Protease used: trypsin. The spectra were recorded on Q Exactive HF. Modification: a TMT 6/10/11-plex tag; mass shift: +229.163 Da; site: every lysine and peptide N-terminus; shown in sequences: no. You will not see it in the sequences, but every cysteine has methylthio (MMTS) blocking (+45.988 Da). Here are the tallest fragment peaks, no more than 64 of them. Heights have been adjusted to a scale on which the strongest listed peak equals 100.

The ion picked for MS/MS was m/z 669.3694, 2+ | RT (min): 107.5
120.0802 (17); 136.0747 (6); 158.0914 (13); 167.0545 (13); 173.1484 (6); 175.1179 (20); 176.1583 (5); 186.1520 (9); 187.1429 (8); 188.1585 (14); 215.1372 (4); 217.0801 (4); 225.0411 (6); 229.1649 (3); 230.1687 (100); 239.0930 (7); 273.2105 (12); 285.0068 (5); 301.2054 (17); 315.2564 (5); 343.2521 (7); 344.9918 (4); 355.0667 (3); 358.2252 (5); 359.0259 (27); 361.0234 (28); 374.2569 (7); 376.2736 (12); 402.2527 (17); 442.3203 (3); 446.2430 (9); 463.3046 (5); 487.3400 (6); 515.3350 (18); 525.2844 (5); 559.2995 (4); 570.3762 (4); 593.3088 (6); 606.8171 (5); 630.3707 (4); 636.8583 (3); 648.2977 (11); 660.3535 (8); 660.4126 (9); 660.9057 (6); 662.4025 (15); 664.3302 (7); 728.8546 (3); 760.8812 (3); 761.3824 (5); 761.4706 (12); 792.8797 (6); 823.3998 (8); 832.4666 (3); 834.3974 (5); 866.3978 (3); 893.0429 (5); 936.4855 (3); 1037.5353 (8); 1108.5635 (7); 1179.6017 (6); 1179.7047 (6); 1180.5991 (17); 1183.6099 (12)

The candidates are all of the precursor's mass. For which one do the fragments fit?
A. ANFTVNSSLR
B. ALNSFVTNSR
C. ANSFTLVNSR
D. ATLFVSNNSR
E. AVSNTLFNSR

Answer D: ATLFVSNNSR. Matches among the b and y ions: 3 for A, 3 for B, 3 for C, 9 for D and 3 for E.

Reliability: very high
Peaks accounted for: [(120.0802, "immonium F"), (158.0914, "y1-NH3"), (175.1179, "y1"), (230.1687, "whole tag"), (273.2105, "a1"), (301.2054, "b1"), (374.2569, "a2"), (402.2527, "b2"), (487.3400, "a3"), (515.3350, "b3"), (662.4025, "b4"), (761.4706, "b5"), (823.3998, "y7"), (936.4855, "y8"), (1037.5353, "y9")]